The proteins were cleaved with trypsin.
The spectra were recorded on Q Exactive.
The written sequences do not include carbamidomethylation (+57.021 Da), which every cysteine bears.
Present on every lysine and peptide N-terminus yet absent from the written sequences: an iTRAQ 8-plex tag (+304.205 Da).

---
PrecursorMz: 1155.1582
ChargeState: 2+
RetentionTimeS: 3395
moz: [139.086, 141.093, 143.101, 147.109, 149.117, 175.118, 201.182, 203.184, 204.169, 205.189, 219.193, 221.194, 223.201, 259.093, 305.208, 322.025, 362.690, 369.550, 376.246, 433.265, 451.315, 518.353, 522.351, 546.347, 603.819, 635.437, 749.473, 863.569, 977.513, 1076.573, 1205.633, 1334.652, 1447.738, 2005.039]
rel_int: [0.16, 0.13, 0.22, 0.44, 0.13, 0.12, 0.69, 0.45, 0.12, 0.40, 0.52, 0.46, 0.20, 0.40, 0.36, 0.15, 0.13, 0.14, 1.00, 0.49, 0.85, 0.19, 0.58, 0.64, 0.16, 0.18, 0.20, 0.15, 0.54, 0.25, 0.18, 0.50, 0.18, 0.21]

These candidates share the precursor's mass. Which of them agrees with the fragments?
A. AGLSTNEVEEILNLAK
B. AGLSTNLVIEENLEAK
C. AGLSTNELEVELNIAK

Option: A; peptide: AGLSTNEVEEILNLAK. The counts of b and y ions that match are 12 for A, 5 for B and 9 for C.

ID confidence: confident
Assigned peaks: tag ion (305.21) | b1 (376.25) | b2 (433.27) | y1 (451.32) | a3 (518.35) | y2 (522.35) | b3 (546.35) | y3 (635.44) | y4 (749.47) | b7 (977.51) | b8 (1076.57) | b9 (1205.63) | b10 (1334.65) | b11 (1447.74)